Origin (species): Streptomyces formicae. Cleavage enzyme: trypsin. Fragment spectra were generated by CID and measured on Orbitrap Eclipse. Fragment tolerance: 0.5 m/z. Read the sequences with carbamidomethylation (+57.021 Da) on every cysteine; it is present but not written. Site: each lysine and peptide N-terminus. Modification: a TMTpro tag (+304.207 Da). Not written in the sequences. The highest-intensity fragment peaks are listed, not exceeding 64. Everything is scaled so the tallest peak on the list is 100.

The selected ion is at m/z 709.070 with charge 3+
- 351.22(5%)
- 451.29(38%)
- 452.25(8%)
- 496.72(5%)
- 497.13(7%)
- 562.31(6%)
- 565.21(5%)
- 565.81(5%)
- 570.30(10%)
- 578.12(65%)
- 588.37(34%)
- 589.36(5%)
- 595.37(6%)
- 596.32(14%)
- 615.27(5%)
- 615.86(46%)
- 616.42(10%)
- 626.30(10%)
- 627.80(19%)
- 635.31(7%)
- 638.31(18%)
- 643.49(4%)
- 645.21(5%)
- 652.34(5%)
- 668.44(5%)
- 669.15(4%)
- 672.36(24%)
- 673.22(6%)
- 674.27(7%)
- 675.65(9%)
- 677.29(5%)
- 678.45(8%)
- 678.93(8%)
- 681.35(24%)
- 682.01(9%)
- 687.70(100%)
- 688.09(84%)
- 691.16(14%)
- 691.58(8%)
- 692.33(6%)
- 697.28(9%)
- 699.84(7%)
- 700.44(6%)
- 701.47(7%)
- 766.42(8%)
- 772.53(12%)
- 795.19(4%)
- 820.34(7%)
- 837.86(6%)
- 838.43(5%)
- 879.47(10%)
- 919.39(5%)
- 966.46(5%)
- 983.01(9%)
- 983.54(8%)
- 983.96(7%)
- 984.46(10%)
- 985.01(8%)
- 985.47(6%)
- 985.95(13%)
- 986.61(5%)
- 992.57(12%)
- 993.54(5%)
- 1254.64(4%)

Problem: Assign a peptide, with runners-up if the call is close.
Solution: AFDQLLM(+15.99)DVALHK, confident, 99%

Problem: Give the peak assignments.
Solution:
451.29 → y1+
588.37 → y2+
627.80 → b8++
638.31 → b3+
772.53 → y4+
992.57 → b6+
879.47 → b5+
570.30 → b7++ or y2-H2O+
766.42 → b4+
452.25 → y1+ isotope
701.47 → y3+
837.86 → b12++
589.36 → y2+ isotope
993.54 → b6+ isotope
351.22 → y3++
1254.64 → b8+

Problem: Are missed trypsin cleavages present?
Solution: Zero.

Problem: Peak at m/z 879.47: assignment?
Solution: m/z 879.47 is due to b5+, that is, the first 5 residues (AFDQL), charge 1+.